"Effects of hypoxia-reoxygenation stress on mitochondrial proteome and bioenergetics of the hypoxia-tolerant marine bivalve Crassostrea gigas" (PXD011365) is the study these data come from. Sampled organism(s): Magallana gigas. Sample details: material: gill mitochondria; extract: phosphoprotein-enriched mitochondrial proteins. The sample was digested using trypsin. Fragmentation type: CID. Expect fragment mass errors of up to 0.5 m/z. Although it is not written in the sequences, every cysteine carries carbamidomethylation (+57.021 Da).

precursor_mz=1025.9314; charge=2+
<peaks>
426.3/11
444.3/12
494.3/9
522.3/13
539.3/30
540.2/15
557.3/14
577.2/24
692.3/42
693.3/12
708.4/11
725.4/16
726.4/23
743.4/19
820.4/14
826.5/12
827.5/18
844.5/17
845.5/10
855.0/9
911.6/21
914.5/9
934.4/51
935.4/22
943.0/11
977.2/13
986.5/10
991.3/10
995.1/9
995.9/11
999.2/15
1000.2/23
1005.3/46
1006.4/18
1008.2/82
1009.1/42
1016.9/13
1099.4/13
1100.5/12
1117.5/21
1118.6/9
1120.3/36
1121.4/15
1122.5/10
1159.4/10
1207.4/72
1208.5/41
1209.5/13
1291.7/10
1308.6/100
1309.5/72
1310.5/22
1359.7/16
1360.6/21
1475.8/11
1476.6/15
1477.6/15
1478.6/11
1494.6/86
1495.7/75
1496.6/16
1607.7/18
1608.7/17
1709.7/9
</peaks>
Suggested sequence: DNLTLWTSDANQDGDDDR (prob. 0.99)
Precursor mass error: -1.4 ppm; Explained intensity: 70%; Backbone bonds with an ion: 12 of 17; Precursor neutral mass: 2049.848 Da; Order taken from the database: D1-N2, G14-R18
Assigned peaks:
426.3 b4-H2O
444.3 b4
539.3 b5-H2O
557.3 b5
577.2 y5
692.3 y6
693.3 y6 iso1
725.4 b6-H2O
726.4 b6-NH3
743.4 b6
820.4 y7
827.5 b7-NH3
844.5 b7
845.5 b7 iso1
855.0 y15(2+)
911.6 y16(2+)
914.5 b8-NH3
934.4 y8
935.4 y8 iso1
1005.3 y9
1006.4 y9 iso1
1016.9 prec-H2O(2+)
1099.4 b10-H2O
1117.5 b10
1118.6 b10 iso1
1120.3 y10
1121.4 y10 iso1
1207.4 y11
1208.5 y11 iso1
1308.6 y12
1309.5 y12 iso1
1359.7 b12
1476.6 y13-H2O
1494.6 y13
1495.7 y13 iso1
1607.7 y14
1608.7 y14 iso1